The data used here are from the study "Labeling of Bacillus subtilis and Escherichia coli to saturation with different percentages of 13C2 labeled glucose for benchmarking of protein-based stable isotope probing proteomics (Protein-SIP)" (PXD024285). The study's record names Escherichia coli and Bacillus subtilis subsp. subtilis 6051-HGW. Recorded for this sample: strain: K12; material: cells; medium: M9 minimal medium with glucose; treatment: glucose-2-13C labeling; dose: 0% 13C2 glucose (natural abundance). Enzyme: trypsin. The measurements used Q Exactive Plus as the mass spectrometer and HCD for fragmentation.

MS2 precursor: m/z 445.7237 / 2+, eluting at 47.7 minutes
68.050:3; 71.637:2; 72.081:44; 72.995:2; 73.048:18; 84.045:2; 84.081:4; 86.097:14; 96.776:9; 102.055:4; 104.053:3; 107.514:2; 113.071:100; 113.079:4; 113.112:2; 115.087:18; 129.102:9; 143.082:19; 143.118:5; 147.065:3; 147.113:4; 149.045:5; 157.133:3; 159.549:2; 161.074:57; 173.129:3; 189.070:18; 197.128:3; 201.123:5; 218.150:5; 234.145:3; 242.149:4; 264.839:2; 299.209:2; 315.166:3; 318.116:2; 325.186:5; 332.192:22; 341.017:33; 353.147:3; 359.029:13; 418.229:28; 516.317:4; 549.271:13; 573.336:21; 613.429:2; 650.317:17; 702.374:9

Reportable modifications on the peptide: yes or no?
No modification to report.

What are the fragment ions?
| m/z | ion |
|---|---|
| 84.045 | imm E-H2O |
| 84.081 | imm K-NH3 |
| 86.097 | imm L/I |
| 102.055 | imm E |
| 104.053 | imm M |
| 129.102 | y1-H2O+ |
| 147.113 | y1+ |
| 161.074 | a2+ |
| 189.070 | b2+ |
| 201.123 | y2-NH3+ |
| 218.150 | y2+ |
| 315.166 | y3-NH3+ |
| 318.116 | b3+ |
| 332.192 | y3+ |
| 516.317 | y5+ |
| 573.336 | y6+ |
| 702.374 | y7+ |

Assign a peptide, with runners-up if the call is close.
{"GMEGAINAK": "99%"}
Probably mixed in: AAVTMPSSK/2 at m/z 446.24, with b2+ 143.082, y2+ 234.145, b3+ 242.149, y4+ 418.229, y5+ 549.271, y6+ 650.317